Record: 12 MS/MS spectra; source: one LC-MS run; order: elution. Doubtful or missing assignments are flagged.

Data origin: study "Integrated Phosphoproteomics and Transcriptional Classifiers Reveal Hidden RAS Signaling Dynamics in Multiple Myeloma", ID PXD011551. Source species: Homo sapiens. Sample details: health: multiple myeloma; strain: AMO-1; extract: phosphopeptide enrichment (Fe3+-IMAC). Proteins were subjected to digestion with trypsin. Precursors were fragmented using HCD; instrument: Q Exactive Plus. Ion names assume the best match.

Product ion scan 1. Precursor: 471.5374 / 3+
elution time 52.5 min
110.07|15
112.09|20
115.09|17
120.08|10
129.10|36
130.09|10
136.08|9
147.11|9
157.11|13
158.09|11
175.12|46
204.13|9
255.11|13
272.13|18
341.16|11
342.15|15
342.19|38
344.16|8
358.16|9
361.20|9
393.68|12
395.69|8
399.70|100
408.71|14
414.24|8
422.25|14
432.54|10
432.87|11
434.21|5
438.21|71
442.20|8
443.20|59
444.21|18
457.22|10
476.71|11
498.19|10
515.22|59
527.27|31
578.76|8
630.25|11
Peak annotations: {"399.70": "y6-H3PO4^2", "438.21": "parent-H3PO4^3", "515.22": "b5", "175.12": "y1", "342.19": "y5-H3PO4^2", "527.27": "y4-H3PO4", "112.09": "imm. R-NH3", "272.13": "int DR", "157.11": "y1-H2O", "393.68": "b7^2", "630.25": "b6", "158.09": "y1-NH3", "476.71": "b9-H3PO4^2", "457.22": "y7-H3PO4^2", "498.19": "b5-NH3", "361.20": "y2", "578.76": "y10-H3PO4^2", "442.20": "b8^2"}
Proposed peptides:
* RGADDDRPS(ph)WR via the M+2 peak (0.99)
Chemical formula: C54H84N21O22P
Matched intensity: 60%

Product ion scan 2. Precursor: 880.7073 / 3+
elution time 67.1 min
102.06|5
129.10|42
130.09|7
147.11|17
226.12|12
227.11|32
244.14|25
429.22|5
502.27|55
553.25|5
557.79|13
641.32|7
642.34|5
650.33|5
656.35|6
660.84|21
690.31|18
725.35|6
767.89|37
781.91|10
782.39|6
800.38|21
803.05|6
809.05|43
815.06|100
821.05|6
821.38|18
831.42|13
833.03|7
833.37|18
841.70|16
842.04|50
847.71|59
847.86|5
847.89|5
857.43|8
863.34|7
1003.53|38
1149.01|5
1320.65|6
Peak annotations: {"847.71": "parent-H3PO4^3", "502.27": "y8^2", "129.10": "y1-H2O", "1003.53": "y8", "227.11": "b2-NH3", "244.14": "b2", "660.84": "y11^2", "147.11": "y1", "557.79": "y9-H2O^2", "781.91": "y13^2", "130.09": "y1-NH3", "725.35": "y12^2", "1320.65": "y11", "102.06": "imm. E", "650.33": "y5"}
Proposed peptides:
* SRPTS(ph)EGS(ph)DIESTEPQKQC(cam)SKK via the M+1 peak (0.50)
* SRPT(ph)SEGS(ph)DIESTEPQKQC(cam)SKK via the M+1 peak (0.25)
* SRPT(ph)S(ph)EGSDIESTEPQKQC(cam)SKK via the M+1 peak (0.15)
Too few site-determining ions to place the modification firmly.

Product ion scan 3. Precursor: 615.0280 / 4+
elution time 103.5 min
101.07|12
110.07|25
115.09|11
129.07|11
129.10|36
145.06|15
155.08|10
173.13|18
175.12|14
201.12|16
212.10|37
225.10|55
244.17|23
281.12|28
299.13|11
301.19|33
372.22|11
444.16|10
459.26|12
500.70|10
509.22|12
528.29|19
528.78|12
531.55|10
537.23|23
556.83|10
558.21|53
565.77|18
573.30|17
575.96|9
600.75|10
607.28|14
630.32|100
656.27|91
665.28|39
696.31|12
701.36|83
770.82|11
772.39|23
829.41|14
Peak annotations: {"630.32": "y7", "656.27": "b12-H2O^2", "701.36": "y8", "225.10": "b2", "558.21": "b10^2", "665.28": "b12^2", "212.10": "int PN", "129.10": "y1-H2O", "301.19": "y3", "281.12": "int PNS-H2O", "110.07": "imm. H", "772.39": "y9", "244.17": "y2", "573.30": "y6", "145.06": "int SG", "829.41": "y10", "101.07": "int GA-CO", "509.22": "b10-H3PO4^2", "459.26": "y5", "770.82": "b14^2", "299.13": "int PNS", "129.07": "int GA", "372.22": "y4", "444.16": "b8^2", "155.08": "int GP", "500.70": "b9^2"}
Proposed peptides:
* SHTS(ph)EGAHLDITPNSGAAGNSAGPK via the M+1 peak (0.65)
* SHT(ph)SEGAHLDITPNSGAAGNSAGPK via the M+1 peak (0.30)
Too few site-determining ions to place the modification firmly.

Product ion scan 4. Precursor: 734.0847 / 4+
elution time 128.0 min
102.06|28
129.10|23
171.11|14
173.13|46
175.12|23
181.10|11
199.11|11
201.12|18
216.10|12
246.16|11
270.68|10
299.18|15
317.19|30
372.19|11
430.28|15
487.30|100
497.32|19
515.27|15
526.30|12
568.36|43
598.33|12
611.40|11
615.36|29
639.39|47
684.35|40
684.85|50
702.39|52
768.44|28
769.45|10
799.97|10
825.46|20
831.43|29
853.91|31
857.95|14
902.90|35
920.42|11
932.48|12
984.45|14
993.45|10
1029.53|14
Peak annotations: {"487.30": "y5", "702.39": "y7", "639.39": "b7", "568.36": "b6", "902.90": "b17-H3PO4^2", "317.19": "y3", "831.43": "y8", "615.36": "y6", "768.44": "b8", "102.06": "imm. E", "175.12": "y1", "825.46": "b9", "497.32": "b5", "515.27": "y10^2", "430.28": "y4", "171.11": "int AV", "1029.53": "y10", "216.10": "int SQ", "598.33": "y6-NH3", "932.48": "y9", "246.16": "y2", "199.11": "int PT", "611.40": "a7", "181.10": "int PT-H2O"}
Proposed peptides:
* LRGAVAAEGAS(ph)DT(ph)EREEPTESQGLAAR via the M+2 peak (0.90)
Chemical formula: C112H189N37O51P2
Matched intensity: 66%

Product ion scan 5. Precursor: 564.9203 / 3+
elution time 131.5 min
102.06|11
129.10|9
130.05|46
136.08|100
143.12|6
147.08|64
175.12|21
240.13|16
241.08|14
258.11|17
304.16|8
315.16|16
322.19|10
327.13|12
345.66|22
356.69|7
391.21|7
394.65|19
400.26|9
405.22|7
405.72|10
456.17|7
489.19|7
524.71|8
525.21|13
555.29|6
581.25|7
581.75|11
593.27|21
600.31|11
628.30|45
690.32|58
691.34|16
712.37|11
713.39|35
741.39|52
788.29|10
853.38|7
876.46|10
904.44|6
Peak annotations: {"136.08": "imm. Y", "690.32": "y6-H3PO4", "741.39": "b7", "628.30": "b6", "713.39": "a7", "345.66": "y6-H3PO4^2", "593.27": "y5-H3PO4", "175.12": "y1", "394.65": "y6^2", "102.06": "a1", "600.31": "a6", "876.46": "a8", "788.29": "y6", "322.19": "y2", "391.21": "y3-H3PO4", "489.19": "y3", "853.38": "y7-H3PO4", "904.44": "b8"}
Proposed peptides:
* ERPSSAIYPSDS(ph)FR via the M+1 peak (0.85)
* ERPSSAIYPS(ph)DSFR via the M+1 peak (0.10)
Too few site-determining ions to place the modification firmly.
Chemical formula: C70H107N20O27P
Matched intensity: 58%

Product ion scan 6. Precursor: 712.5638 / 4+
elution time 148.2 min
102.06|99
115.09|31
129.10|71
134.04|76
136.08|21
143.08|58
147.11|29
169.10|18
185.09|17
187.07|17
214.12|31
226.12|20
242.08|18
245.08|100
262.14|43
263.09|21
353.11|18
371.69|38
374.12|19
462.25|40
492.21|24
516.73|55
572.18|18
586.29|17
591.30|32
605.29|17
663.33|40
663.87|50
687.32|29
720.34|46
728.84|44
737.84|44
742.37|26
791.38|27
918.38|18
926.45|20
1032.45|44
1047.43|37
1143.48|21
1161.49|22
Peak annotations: {"102.06": "imm. E", "129.10": "y1-H2O", "143.08": "b2", "516.73": "y10-H3PO4^2", "720.34": "y6", "737.84": "b15^2", "728.84": "b15-H2O^2", "1032.45": "y10-H3PO4", "262.14": "y2", "462.25": "y4", "591.30": "y5", "115.09": "a2", "687.32": "b14^2", "147.11": "y1", "791.38": "y7", "1161.49": "y11-H3PO4", "185.09": "b4-NH3^2", "586.29": "b6", "187.07": "int AD"}
Proposed peptides:
* AADKAEGGPFKDGETLEGS(ph)DAEESLDK via the M+1 peak (0.90)
Chemical formula: C115H181N30O52P
Matched intensity: 54%

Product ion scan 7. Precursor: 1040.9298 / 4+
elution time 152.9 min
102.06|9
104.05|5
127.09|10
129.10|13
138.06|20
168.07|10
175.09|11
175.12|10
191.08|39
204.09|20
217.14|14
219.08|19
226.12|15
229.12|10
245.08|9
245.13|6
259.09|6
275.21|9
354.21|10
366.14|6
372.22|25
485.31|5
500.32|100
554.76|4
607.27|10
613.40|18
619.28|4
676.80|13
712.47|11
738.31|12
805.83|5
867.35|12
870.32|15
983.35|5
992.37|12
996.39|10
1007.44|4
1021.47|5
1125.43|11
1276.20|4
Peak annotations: {"500.32": "y4", "191.08": "a2", "219.08": "b2", "613.40": "y5", "129.10": "y1-H2O", "712.47": "y6", "354.21": "int PQK", "275.21": "y2", "102.06": "imm. E", "104.05": "imm. M"}
Proposed peptides:
* M(ox)APPPKEVEEDSEDEEMSEDEEDDSS(ph)GEEVVIPQKK via the M+2 peak (0.15)
* M(ox)APPPKEVEEDSEDEEMSEDEEDDS(ph)SGEEVVIPQKK via the M+2 peak (0.15)
* M(ox)APPPKEVEEDS(ph)EDEEMSEDEEDDSSGEEVVIPQKK via the M+2 peak (0.15)
* M(ox)APPPKEVEEDSEDEEMS(ph)EDEEDDSSGEEVVIPQKK via the M+2 peak (0.15)
Too few site-determining ions to place the modification firmly.

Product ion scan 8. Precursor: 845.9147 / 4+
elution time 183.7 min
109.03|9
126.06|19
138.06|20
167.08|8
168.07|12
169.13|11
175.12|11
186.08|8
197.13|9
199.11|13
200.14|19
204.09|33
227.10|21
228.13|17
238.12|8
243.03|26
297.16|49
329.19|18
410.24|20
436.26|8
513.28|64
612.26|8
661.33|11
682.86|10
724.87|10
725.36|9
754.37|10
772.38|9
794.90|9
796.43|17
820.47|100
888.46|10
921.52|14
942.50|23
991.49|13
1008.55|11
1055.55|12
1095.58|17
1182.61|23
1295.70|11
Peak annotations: {"942.50": "y17-H3PO4^2", "200.14": "y3-NH3^2", "991.49": "y17^2", "1055.55": "y19-H3PO4^2", "175.12": "y1", "661.33": "y17^3", "724.87": "y12^2", "725.36": "b8-H2O", "794.90": "y14-H3PO4^2", "612.26": "b7-H2O"}
Proposed peptides:
* EGLSGDALSSPSAPEPVVGT(ph)PDDKLDADYIKR via the M+1 peak (0.60)

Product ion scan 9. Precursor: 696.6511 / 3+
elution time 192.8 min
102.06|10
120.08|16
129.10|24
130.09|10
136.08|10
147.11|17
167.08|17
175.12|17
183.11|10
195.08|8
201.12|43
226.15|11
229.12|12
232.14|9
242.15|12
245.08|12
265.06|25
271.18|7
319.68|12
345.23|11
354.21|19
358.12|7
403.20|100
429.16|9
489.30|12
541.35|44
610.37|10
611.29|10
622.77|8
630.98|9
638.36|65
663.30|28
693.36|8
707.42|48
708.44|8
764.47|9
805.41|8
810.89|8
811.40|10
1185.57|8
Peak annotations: {"403.20": "y7^2", "707.42": "y7-H3PO4", "541.35": "y5", "201.12": "a2", "265.06": "int S(ph)P", "354.21": "y7-H3PO4^2", "175.12": "y1", "229.12": "b2", "226.15": "int PK", "345.23": "y3", "610.37": "y6-H3PO4", "232.14": "y2", "271.18": "y5^2"}
Proposed peptides:
* DLSTS(ph)PKPS(ph)PIPS(ph)PVLGR (0.45)
* DLS(ph)TSPKPS(ph)PIPS(ph)PVLGR (0.15)
* DLS(ph)TS(ph)PKPSPIPS(ph)PVLGR (0.10)
* DLST(ph)SPKPS(ph)PIPS(ph)PVLGR (0.10)
Too few site-determining ions to place the modification firmly.

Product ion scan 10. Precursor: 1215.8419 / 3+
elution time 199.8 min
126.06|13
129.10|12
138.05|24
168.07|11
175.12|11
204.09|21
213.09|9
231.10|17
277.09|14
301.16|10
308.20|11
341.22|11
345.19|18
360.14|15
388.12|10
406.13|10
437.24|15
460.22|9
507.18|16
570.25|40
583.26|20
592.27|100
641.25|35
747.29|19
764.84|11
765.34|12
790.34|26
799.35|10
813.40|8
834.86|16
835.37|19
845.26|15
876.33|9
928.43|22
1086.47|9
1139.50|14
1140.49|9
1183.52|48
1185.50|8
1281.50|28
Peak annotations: {"592.27": "y11-H3PO4^2", "1183.52": "y11-H3PO4", "641.25": "y11^2", "1281.50": "y11", "928.43": "b9", "747.29": "y7-H3PO4", "345.19": "y3-H3PO4", "231.10": "int TE", "507.18": "int TEEM(ox)", "845.26": "y7", "360.14": "int TEE", "437.24": "int PPLE", "277.09": "int EM(ox)", "341.22": "b4", "175.12": "y1", "308.20": "int PPL", "406.13": "int EEM(ox)", "388.12": "int EEM(ox)-H2O", "460.22": "y4-H3PO4", "876.33": "y8-H3PO4", "213.09": "int DP", "1086.47": "y10-H3PO4", "813.40": "b8"}
Proposed peptides:
* LGLGIDEDDPTADDTSAAVTEEM(ox)PPLEGDDDTS(ph)R via the M+2 peak (0.55)
* LGLGIDEDDPTADDTSAAVTEEM(ox)PPLEGDDDT(ph)SR via the M+2 peak (0.30)
Too few site-determining ions to place the modification firmly.

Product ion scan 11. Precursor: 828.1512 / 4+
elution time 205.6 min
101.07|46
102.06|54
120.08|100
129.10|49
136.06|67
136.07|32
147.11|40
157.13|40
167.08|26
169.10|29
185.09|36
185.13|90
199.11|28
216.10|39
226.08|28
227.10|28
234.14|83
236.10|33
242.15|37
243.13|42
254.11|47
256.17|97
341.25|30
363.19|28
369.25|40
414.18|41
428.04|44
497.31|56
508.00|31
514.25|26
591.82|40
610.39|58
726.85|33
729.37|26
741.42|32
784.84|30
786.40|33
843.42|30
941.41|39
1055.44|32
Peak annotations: {"256.17": "b3", "185.13": "b2", "234.14": "y2", "610.39": "b6", "497.31": "b5", "102.06": "imm. E", "129.10": "y1-H2O", "101.07": "imm. Q", "243.13": "int LE", "414.18": "y7^2", "157.13": "a2", "147.11": "y1", "369.25": "b4", "216.10": "int SQ", "242.15": "int LQ", "185.09": "int PS", "786.40": "y8-H3PO4", "1055.44": "y10", "741.42": "b7", "341.25": "a4", "843.42": "y9-H3PO4", "784.84": "y15^2", "199.11": "int TP", "363.19": "y3", "514.25": "int PSSLE", "729.37": "y7-H3PO4", "167.08": "int PS-H2O"}
Proposed peptides:
* LAALQLMQQNASQLETPSSLENGGPSS(ph)LESK via the M+1 peak (0.50)
* LAALQLMQQNASQLETPSSLENGGPS(ph)SLESK via the M+1 peak (0.40)
Too few site-determining ions to place the modification firmly.

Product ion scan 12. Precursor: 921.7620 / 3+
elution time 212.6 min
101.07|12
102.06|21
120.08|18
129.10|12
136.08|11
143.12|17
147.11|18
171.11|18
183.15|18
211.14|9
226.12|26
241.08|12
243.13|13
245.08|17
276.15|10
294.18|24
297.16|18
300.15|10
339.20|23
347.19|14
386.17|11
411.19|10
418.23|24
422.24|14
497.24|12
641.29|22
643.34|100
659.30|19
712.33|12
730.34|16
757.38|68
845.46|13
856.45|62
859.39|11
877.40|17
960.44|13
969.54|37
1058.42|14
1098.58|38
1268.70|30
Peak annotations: {"643.34": "y6", "757.38": "y7", "856.45": "y8", "1098.58": "y10", "969.54": "y9", "1268.70": "y12", "226.12": "int PQ", "418.23": "y4", "339.20": "int PLQ", "102.06": "imm. E", "659.30": "b8-H3PO4", "120.08": "imm. F", "183.15": "int PL-CO", "171.11": "int VA", "297.16": "int PQA", "147.11": "y1", "143.12": "int VA-CO", "877.40": "b10-H3PO4", "730.34": "b9-H3PO4", "347.19": "y3", "1058.42": "b11-H3PO4", "845.46": "y16-H3PO4^2", "243.13": "int LE", "129.10": "y1-H2O", "101.07": "imm. Q", "497.24": "int PQAAE", "386.17": "b5-H3PO4", "276.15": "y2", "300.15": "int GLE", "211.14": "int PL"}
Proposed peptides:
* S(ph)SGTASSVAFT(ph)PLQGLEIVNPQAAEK via the M+1 peak (0.30)
* SS(ph)GTASSVAFT(ph)PLQGLEIVNPQAAEK via the M+1 peak (0.20)
* SSGTAS(ph)SVAFT(ph)PLQGLEIVNPQAAEK via the M+1 peak (0.20)
* SSGTASS(ph)VAFT(ph)PLQGLEIVNPQAAEK via the M+1 peak (0.20)
Too few site-determining ions to place the modification firmly.